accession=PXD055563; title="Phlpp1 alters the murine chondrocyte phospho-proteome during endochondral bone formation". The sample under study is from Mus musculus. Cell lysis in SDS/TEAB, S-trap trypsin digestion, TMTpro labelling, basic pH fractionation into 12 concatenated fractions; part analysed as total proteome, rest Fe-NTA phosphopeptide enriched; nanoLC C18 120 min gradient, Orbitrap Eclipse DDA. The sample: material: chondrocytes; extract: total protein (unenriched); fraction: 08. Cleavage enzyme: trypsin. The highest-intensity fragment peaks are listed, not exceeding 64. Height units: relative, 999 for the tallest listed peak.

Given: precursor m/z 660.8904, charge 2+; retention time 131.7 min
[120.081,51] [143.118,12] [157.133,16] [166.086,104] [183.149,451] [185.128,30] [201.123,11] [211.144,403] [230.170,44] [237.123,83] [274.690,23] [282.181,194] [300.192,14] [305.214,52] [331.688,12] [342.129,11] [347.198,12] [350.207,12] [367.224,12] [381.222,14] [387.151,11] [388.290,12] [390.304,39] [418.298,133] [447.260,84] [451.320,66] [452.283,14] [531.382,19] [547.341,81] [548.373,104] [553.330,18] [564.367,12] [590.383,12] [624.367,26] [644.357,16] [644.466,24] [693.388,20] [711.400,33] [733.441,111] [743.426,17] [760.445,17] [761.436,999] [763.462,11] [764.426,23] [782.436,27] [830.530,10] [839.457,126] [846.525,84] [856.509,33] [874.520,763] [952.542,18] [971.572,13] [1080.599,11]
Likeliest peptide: (+304.21)-LEDVLPLAF
P(correct): 0.99
Modified residues: a TMTpro tag on the N-terminus; Elemental formula: C57[13C]7H102N10[15N]2O17; Calculated monoisotopic mass: 1319.7661 Da; Matched intensity: 83%; Cleavages seen: 7 of 8; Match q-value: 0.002; Measured neutral mass: 1319.766 Da; Stretches of unproven order: D3-V4
Peak assignments:
120.08,immonium F
157.13,internal-LA-CO
166.09,y1+
183.15,internal-LP-CO
185.13,internal-LA
211.14,internal-LP
237.12,y2+
282.18,internal-PLA
305.21,tag ion
350.21,y3+
390.30,a1+
418.30,b1+
447.26,y4+
547.34,b2+
644.36,b3-H2O+
733.44,a4+
743.43,b4-H2O+
761.44,b4+
846.53,a5+
856.51,b5-H2O+
874.52,b5+
971.57,b6+